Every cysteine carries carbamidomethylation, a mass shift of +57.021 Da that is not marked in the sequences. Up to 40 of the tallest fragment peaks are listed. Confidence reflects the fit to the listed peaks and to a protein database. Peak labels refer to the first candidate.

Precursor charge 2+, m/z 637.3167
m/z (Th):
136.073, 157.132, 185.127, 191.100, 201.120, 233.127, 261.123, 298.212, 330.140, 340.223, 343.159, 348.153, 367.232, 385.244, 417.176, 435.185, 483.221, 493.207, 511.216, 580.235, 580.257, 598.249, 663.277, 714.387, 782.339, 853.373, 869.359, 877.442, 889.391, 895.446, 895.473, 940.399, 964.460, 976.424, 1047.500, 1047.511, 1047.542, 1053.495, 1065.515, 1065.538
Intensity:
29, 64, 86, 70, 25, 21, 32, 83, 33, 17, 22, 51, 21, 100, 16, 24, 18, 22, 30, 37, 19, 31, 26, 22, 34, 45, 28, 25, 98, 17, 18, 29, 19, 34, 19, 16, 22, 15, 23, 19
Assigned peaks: 136.073 imm. Y, 157.132 a2+, 185.127 b2+, 191.100 y2+, 233.127 int(PY-CO), 261.123 int(PY), 298.212 b3+, 348.153 int(SPY), 367.232 b4-H2O+, 385.244 b4+, 435.185 int(SPYS), 511.216 int(PYSY), 598.249 int(PYSYS), 714.387 b7-H2O+, 877.442 b8-H2O+, 889.391 y8+, 895.446 b8+, 976.424 y9+, 1065.515 b10-H2O+
Best match: ALLSPYSYSTTA
Confidence: fairly confident
Modified residues: none
Formula: C58H88N12O20
Precursor error: -3.9 ppm
Intensity explained: 63%
Bonds covered: 5 of 11
Neutral mass: 1272.619 Da
Residues the ladder does not order: A1-L2, P5-Y8, S9-T10, T11-A12

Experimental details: Derived from Homo sapiens. The sample: material: citrate plasma; extract: peptides (anion exchange enrichment, C18 SPE); clinical group: SARS-CoV-2 negative control. The analysis was done without digesting the sample with a protease. Spectra were acquired on Q Exactive Plus.